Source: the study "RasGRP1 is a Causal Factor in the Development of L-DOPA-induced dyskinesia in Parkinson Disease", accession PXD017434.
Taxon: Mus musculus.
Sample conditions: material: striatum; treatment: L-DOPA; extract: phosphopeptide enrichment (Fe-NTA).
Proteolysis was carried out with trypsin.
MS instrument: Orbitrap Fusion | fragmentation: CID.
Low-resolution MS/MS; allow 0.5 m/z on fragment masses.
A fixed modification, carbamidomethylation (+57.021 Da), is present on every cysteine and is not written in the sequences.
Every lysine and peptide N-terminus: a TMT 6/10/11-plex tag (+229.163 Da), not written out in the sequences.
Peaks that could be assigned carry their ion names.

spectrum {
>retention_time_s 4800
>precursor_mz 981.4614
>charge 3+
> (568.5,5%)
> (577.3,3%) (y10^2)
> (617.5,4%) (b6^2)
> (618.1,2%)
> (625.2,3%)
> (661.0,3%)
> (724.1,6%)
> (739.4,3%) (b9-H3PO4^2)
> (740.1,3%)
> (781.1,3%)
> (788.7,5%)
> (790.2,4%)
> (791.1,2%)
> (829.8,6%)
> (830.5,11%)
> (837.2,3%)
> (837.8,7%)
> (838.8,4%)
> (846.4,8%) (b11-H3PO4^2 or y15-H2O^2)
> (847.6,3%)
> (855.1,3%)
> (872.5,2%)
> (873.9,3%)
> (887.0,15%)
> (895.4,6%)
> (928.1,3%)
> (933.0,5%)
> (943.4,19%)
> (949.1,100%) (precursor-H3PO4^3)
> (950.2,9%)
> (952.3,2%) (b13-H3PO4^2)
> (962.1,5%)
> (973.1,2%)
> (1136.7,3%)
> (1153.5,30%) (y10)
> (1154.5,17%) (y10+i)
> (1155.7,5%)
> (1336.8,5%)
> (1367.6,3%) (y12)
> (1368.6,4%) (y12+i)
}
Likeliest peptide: KYSNS(+79.97)DNVETIPNSGHMEEPR [low]; alternatively KYS(+79.97)NSDNVETIPNSGHMEEPR [low]
The fragments leave the site open.
Precursor neutral mass: 2941.362 Da